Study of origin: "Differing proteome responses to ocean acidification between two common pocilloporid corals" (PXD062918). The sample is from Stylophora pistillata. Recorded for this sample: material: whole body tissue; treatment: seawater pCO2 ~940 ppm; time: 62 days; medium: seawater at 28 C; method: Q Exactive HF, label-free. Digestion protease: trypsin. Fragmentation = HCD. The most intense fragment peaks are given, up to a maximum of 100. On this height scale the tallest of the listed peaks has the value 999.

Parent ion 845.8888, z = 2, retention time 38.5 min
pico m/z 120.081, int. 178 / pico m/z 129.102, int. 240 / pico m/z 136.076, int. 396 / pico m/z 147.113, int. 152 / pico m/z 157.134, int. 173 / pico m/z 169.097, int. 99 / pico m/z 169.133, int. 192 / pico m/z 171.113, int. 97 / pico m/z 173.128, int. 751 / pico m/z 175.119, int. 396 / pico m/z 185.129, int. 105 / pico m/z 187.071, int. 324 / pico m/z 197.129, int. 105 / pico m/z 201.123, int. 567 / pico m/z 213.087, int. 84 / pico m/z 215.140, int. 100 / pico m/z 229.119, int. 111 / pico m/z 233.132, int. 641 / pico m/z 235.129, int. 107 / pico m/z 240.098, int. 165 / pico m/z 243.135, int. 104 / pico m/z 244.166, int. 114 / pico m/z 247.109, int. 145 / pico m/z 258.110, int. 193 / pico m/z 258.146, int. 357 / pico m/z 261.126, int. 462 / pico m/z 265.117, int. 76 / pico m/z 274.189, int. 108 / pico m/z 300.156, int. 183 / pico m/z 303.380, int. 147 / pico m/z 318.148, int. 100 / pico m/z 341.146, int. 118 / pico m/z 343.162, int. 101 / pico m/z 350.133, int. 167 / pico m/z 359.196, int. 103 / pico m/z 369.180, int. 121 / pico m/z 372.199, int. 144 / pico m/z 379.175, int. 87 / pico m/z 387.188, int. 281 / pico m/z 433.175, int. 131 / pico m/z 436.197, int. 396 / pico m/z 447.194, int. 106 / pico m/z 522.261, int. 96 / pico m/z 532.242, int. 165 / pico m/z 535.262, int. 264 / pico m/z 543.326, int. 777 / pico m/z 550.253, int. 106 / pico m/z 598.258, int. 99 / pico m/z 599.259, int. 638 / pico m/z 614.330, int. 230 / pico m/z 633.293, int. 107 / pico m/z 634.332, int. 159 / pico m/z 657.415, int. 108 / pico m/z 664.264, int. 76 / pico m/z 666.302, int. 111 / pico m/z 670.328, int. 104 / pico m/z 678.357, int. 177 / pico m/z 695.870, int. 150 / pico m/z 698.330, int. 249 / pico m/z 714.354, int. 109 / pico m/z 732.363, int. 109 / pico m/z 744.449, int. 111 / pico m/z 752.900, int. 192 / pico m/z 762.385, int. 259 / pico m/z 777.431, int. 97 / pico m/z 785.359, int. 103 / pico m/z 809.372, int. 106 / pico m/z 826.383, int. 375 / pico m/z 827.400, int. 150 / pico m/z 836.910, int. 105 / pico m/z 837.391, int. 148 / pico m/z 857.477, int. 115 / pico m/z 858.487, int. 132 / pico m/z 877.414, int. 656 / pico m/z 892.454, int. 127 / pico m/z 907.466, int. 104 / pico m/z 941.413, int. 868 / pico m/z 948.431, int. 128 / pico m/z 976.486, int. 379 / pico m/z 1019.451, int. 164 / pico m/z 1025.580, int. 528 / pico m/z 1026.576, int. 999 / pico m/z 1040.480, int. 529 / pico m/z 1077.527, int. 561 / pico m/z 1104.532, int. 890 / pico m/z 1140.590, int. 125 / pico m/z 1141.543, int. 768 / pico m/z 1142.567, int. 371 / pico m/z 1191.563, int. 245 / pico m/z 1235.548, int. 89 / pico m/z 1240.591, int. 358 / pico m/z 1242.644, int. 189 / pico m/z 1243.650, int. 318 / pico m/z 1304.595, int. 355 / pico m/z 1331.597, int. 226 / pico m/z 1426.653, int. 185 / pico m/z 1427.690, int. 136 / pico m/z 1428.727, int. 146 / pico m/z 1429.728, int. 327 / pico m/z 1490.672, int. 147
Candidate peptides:
1. SLGEYTVDQVYGGM[Oxidation]R | 0.99
Share of listed intensity explained: 46% | Cleavages seen: 12 of 14 | Source protein: Citrate synthase (cs, A0A2B4SN84) | Position in protein: 67-81 | Protein's organism: Stylophora pistillata | Observed mass: 1689.763 Da | Order not fixed by the main ion series: S1-L2, G13-M14
Peaks accounted for: immonium Y = 136.076 | a2 = 173.128 | y1 = 175.119 | b2 = 201.123 | b3 = 258.146 | internal LGE = 300.156 | internal VDQ = 343.162 | internal GEY = 350.133 | b4-H2O = 369.180 | y4-CH4SO = 372.199 | y3 = 379.175 | b4 = 387.188 | y4 = 436.197 | b5-H2O = 532.242 | y5-CH4SO = 535.262 | b5 = 550.253 | y5 = 599.259 | b6-H2O = 633.293 | y6-CH4SO = 634.332 | y6 = 698.330 | b7-H2O = 732.363 | y7-CH4SO = 762.385 | y7-NH3 = 809.372 | y7 = 826.383 | y8-CH4SO = 877.414 | y8 = 941.413 | y9-CH4SO = 976.486 | y9 = 1040.480 | y10-CH4SO = 1077.527 | y10 = 1141.543 | y11-CH4SO = 1240.591 | y11 = 1304.595 | y13-CH4SO = 1426.653 | y13 = 1490.672
Probable co-eluting peptide: M[Oxidation]LGETDPANSLPGTIR (2+, m/z 844.42): b2 = 261.126 | b3 = 318.148 | b4 = 447.194 | y5 = 543.326 | y10 = 1025.580